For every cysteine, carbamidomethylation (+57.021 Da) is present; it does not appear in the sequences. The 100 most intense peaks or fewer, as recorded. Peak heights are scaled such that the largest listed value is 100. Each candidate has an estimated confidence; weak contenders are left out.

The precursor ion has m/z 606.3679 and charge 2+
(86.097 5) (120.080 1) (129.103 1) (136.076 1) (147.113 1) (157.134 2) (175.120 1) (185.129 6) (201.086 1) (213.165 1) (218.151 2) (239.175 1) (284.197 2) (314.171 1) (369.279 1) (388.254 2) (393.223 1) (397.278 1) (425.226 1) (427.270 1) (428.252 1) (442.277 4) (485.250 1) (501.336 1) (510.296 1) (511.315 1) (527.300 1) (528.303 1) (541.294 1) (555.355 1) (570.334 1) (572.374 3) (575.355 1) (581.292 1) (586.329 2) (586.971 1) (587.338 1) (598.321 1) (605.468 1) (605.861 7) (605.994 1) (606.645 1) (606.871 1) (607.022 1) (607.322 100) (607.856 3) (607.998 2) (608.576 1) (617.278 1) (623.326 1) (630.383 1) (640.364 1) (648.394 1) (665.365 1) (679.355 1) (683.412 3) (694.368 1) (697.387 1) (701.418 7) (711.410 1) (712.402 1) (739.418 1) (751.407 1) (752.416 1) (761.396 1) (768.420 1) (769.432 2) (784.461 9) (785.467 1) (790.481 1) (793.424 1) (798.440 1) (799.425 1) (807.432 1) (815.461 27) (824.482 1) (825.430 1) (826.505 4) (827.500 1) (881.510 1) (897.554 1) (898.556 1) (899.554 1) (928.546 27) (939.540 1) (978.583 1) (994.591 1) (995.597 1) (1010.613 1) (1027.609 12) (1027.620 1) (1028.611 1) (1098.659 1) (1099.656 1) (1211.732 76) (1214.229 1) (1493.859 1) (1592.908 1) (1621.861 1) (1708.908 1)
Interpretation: ALVLNEQRLR
Reliability: firm
PTMs: none
Elemental formula: C52H94N18O15
Precursor error: +5.5 ppm
Share of listed intensity explained: 48%
Cleavages seen: 7 of 9
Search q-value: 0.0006
Taxon: Pseudomonas fluorescens
Fragment annotation: 86.10 Imm-L/I, 157.13 a2, 175.12 y1, 185.13 b2, 284.20 b3, 397.28 b4, 510.30 b9-18(2+), 511.32 b5, 572.37 y4, 640.36 b6, 701.42 y5, 751.41 b7-17, 752.42 b7-17+i, 768.42 b7, 798.44 y6-17, 815.46 y6, 928.55 y7, 1027.61 y8, 1028.61 y8+i, 1211.73 precursor

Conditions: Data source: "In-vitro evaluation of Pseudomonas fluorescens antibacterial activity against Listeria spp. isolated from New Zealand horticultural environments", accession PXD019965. The sample analysed here came from Pseudomonas fluorescens. Experimental condition: material: cells; medium: BHI broth; time: 24 h growth; extract: whole-cell lysate, tryptic digest. The digesting enzyme was trypsin. MS/MS acquired on TripleTOF 6600.